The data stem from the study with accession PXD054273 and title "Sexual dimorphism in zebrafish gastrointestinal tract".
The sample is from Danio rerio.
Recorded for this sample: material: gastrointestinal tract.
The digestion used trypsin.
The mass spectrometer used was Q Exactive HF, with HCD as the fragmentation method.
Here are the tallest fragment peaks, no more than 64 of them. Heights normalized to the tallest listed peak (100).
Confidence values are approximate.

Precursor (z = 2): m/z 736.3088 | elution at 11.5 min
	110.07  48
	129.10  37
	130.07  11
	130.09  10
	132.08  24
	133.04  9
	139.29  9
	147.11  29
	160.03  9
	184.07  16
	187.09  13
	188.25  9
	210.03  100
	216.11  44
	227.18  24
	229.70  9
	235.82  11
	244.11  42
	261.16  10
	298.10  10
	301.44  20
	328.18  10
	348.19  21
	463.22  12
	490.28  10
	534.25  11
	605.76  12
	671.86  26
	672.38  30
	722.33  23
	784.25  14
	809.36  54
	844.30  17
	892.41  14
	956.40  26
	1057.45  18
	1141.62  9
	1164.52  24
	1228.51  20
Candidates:
  GWGNTM(+15.99)SSTADSNK - 99%
PTMs: oxidation on M6
Molecular formula: C58H90N18O25S
Mass error: -1.0 ppm
Intensity explained: 47%
Bond coverage: 10 of 13
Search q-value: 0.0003
Measured neutral mass: 1470.603 Da
Order taken from the database: G1-W2, G3-N4, S8-T9
Identified fragments: 147.11 -> y1; 261.16 -> y2; 348.19 -> y3; 463.22 -> y4; 534.25 -> y5; 722.33 -> y7; 809.36 -> y8; 956.40 -> y9; 1057.45 -> y10; 1228.51 -> y12; 244.11 -> b2; 129.10 -> y1-H2O; 130.09 -> y1-NH3; 1164.52 -> y12-CH4SO; 605.76 -> y12-H2O^2; 216.11 -> a2